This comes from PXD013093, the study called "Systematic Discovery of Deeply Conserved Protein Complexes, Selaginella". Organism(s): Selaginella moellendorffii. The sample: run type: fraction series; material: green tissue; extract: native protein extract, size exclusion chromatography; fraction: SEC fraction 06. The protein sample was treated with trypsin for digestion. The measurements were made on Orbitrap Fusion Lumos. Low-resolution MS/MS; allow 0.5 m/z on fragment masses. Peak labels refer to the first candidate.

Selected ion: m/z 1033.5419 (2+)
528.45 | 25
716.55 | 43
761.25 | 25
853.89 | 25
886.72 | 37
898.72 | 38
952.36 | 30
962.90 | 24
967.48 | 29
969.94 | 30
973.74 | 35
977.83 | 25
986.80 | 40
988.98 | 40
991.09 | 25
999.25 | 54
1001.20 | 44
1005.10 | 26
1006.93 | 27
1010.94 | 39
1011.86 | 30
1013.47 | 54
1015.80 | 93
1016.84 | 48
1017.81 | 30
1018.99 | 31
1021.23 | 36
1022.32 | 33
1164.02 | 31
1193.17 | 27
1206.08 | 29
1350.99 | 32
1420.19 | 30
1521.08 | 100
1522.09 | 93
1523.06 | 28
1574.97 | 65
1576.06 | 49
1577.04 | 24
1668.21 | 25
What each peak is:
716.55	y6+
886.72	y8+ +AV
1521.08	y13+
761.25	y13++
1668.21	y14+ +F
1350.99	b12+
528.45	b5-H2O+
853.89	b8-NH3+
1522.09	y13+ iso1
ID: SPLTFPINYFAVGQVEQR
How sure: about even
Observed mass: 2065.069 Da